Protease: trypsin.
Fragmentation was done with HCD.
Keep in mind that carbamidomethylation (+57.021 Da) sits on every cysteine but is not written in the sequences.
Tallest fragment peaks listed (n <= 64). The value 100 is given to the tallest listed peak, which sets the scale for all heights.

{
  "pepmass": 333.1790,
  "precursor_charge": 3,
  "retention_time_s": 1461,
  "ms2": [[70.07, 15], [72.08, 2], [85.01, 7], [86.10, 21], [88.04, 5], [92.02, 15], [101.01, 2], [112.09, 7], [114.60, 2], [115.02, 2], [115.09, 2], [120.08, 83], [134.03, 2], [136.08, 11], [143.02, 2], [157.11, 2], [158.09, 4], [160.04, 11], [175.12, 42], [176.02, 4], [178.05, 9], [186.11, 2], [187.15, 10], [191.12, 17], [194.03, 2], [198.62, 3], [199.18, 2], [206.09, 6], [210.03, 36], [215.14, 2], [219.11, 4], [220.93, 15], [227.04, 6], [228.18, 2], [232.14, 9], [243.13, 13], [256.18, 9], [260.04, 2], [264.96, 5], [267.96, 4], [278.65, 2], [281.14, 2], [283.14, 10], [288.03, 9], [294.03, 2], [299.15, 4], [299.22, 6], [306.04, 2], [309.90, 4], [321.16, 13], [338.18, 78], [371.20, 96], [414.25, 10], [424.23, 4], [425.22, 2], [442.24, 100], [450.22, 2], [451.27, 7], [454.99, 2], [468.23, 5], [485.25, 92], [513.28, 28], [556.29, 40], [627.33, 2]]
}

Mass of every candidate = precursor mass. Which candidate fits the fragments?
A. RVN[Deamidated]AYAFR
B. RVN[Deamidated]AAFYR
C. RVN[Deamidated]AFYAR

B, which is RVN[Deamidated]AAFYR.

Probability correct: 99%
Ions assigned: y1 (175.12), y2 (338.18), y3 (485.25), y3(2+) (243.13), y4 (556.29), y4(2+) (278.65), y5 (627.33), b2 (256.18), b3 (371.20), b3(2+) (186.11), b4 (442.24), b5 (513.28), y1-H2O (157.11), y1-NH3 (158.09), y2-NH3 (321.16), y3-NH3 (468.23), b4-H2O (424.23), b4-NH3 (425.22), a2 (228.18), a4 (414.25), internal-AF-CO (191.12), internal-AF (219.11), imm. V (72.08), imm. R-NH3 (112.09), imm. F (120.08), imm. Y (136.08)